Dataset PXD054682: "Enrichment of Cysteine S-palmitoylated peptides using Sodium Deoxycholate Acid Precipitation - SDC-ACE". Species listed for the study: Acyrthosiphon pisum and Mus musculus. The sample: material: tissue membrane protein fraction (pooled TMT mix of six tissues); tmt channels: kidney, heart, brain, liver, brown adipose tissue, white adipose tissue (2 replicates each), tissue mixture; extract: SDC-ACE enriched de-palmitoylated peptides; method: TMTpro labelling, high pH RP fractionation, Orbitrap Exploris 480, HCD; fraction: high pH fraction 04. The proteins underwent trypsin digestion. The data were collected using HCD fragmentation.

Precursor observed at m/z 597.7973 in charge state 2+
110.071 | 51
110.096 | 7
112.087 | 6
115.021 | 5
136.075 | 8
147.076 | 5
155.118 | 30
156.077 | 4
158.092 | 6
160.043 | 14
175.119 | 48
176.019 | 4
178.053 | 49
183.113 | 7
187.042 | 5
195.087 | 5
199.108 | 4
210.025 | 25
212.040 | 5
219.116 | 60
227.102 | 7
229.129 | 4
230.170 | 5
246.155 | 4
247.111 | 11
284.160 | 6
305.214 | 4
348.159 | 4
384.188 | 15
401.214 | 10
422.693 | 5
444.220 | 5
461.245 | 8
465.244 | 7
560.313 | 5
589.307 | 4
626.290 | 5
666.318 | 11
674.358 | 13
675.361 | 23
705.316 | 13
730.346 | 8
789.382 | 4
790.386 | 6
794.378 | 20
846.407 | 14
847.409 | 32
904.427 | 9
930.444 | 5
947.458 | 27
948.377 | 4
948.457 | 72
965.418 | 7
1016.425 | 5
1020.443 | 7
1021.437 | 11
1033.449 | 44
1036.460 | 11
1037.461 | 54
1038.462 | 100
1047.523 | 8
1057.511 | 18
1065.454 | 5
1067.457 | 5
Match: [+304.2071]-C[+57.0215]SNQPER 85%
Modified residues: a TMTpro tag on the N-terminus and carbamidomethylation on C1; Formula: C41[13C]7H80N14[15N]2O17S; Calculated monoisotopic mass: 1193.5784 Da; Precursor mass error: +1.4 ppm; Explained intensity: 14%; Protein match: Tubulin-specific chaperone E (Tbce, Q8CIV8); Position in protein: 449-455; Protein's organism: Mus musculus; Order not shown by the fragments: S2-N3, P5-E6
Peaks accounted for:
  112.09 immonium R-NH3
  158.09 y1-NH3
  175.12 y1
  305.21 tag ion
  384.19 y3-NH3
  401.21 y3
  465.24 b1
  626.29 y5-NH3
  666.32 b3
  730.35 y6
  794.38 b4